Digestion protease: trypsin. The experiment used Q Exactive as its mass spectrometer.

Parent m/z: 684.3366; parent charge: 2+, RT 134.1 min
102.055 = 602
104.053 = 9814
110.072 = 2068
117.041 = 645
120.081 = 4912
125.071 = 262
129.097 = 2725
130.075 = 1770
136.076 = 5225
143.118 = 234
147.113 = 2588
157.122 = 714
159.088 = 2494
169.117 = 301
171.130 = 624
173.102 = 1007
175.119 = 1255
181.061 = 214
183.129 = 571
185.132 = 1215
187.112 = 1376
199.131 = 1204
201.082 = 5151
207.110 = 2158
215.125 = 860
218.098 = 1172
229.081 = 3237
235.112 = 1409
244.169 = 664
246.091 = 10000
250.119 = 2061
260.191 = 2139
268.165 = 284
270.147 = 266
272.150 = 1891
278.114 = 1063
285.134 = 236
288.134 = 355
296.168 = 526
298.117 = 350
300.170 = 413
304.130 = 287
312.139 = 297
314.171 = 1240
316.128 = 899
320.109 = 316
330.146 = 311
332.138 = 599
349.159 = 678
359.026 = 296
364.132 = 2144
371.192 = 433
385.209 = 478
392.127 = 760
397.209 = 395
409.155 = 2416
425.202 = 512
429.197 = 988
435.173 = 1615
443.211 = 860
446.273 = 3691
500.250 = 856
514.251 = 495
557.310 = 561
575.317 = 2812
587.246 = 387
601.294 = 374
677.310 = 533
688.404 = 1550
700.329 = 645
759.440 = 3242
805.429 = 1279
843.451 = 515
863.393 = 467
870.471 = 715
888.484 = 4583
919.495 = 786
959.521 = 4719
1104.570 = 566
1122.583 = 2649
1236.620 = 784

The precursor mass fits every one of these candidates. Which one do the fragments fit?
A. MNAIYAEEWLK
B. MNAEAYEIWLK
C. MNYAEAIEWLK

Choice C (MNYAEAIEWLK).

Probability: 99%
What each peak is: b2 (246.091), immonium M (104.053), immonium Y (136.076), y8 (959.521), y7 (888.484), y3 (446.273), y6 (759.440), y4 (575.317), y9 (1122.583), y1 (147.113), b3 (409.155), int NY-CO (250.119), y5 (688.404), int EAI (314.171), a2 (218.098), int NY (278.114), int EW (316.128), int EAIE (443.211), int AIEW (500.250), y10 (1236.620), b3-NH3 (392.127), y7-H2O (870.471), immonium E (102.055), y9-H2O (1104.570), y4-H2O (557.310), int AEAI (385.209), int WL (300.170), int EW-CO (288.134), int EW-H2O (298.117)